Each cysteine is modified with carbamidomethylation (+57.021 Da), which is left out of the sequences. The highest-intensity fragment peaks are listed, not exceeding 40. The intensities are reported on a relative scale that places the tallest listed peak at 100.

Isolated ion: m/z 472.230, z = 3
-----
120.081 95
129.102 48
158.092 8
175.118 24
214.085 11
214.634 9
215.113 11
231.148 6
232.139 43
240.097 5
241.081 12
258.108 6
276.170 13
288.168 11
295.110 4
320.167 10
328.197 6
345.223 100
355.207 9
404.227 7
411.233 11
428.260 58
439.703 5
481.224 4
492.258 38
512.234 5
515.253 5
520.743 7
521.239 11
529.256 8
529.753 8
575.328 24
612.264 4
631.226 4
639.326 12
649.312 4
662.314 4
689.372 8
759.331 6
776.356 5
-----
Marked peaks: {"120.081": "Imm-F", "158.092": "y1-NH3", "175.118": "y1", "215.113": "y2-NH3", "232.139": "y2", "240.097": "int(QE-H2O)", "258.108": "int(QE)", "276.170": "b2", "288.168": "y5-CH4SO²⁺", "295.110": "int(FM[Oxidation])", "320.167": "y5²⁺", "328.197": "y3-NH3", "345.223": "y3", "404.227": "b3", "428.260": "y4-CH4SO", "492.258": "y4", "575.328": "y5-CH4SO", "639.326": "y5", "662.314": "b5", "689.372": "y6-CH4SO", "759.331": "b6-NH3", "776.356": "b6"}
Putative peptide: FKQEENFM[Oxidation]LGR
How sure: 0.98
From protein: Beta-galactosidase-1-like protein 3 (GLB1L3, Q8NCI6); Location: 33-43; Species: Homo sapiens

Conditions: This sample is of Homo sapiens origin. The peptides come from proteins digested with trypsin. The method of fragmentation was HCD.